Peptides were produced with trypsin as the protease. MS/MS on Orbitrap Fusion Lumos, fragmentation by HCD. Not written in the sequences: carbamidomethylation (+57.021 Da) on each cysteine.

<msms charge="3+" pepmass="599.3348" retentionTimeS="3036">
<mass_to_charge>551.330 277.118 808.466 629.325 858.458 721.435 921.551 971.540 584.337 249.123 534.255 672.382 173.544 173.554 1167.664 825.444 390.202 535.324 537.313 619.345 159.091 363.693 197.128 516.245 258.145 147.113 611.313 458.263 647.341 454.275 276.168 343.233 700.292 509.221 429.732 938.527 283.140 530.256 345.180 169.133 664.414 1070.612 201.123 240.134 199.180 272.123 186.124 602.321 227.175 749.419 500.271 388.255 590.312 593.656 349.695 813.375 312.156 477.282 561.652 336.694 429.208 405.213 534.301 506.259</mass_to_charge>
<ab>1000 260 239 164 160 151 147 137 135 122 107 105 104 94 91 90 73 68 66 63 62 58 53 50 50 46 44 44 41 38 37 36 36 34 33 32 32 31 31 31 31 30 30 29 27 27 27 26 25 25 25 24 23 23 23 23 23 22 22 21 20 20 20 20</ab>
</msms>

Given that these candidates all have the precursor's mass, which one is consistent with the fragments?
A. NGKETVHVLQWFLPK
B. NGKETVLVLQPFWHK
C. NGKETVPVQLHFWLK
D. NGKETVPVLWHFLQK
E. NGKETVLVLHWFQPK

D: NGKETVPVLWHFLQK. The b and y ion matches total 7 for A, 7 for B, 11 for C, 17 for D and 7 for E.

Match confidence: 99%
Explained peaks: 147.113 is y1 +K | 388.255 is y3 +LQ | 535.324 is y4 +F | 672.382 is y5 +H | 336.694 is y5++ | 858.458 is y6 +W | 429.732 is y6++ | 971.540 is y7 +L | 1070.612 is y8 +V | 1167.664 is y9 +P | 584.337 is y9++ | 429.208 is b4 | 530.256 is b5 +T | 629.325 is b6 +V | 363.693 is b7++ +P | 825.444 is b8 +V | 938.527 is b9 +L | 258.145 is y2-NH3 | 283.140 is b3-NH3 | 611.313 is b6-H2O | 593.656 is prec-NH3+++ | 458.263 is int. KETV | 159.091 is immonium W